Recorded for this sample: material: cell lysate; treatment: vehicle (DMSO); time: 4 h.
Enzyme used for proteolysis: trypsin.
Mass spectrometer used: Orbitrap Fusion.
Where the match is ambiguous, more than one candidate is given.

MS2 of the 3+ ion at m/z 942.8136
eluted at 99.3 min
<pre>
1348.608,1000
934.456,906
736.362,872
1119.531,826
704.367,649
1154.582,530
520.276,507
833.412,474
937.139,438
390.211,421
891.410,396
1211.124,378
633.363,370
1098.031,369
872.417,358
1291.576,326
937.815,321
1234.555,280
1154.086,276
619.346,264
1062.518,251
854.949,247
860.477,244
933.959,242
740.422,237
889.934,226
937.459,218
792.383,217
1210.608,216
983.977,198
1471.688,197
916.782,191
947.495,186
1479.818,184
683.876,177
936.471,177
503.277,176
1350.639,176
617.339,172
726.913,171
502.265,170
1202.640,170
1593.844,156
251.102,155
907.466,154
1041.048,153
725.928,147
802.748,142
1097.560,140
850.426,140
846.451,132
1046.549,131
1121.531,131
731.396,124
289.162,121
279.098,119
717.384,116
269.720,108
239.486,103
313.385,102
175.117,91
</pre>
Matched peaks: 175.117 -> y1+; 289.162 -> y2+; 390.211 -> y3+; 617.339 -> y5+; 704.367 -> y6+; 833.412 -> y7+; 934.456 -> y8+; 1062.518 -> y9+; 1119.531 -> y10+; 1234.555 -> y11+; 1291.576 -> y12+; 1348.608 -> y13+; 983.977 -> y18++; 1097.560 -> y20++; 1154.086 -> y21++; 1210.608 -> y22++; 279.098 -> b2+; 520.276 -> b4+; 633.363 -> b5+; 860.477 -> b7+; 502.265 -> b4-H2O+; 731.396 -> b12-NH3++; 251.102 -> a2+; 937.139 -> p-NH3+++; 1154.582 -> y21++ 13C
Sequences that fit: {"YDKLLNLKVDYIGGDGQTESNITNR": "99%"}
Elemental formula: C122H196N34O43
Theoretical neutral mass: 2825.4196 Da
Bonds covered: 17 of 24
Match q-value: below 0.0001
Source protein: Sugar-binding protein (WMQ36_28055, A0ABV1DFM2)
Position in protein: 100-124
Protein's organism: Enterocloster hominis
Neutral mass: 2825.419 Da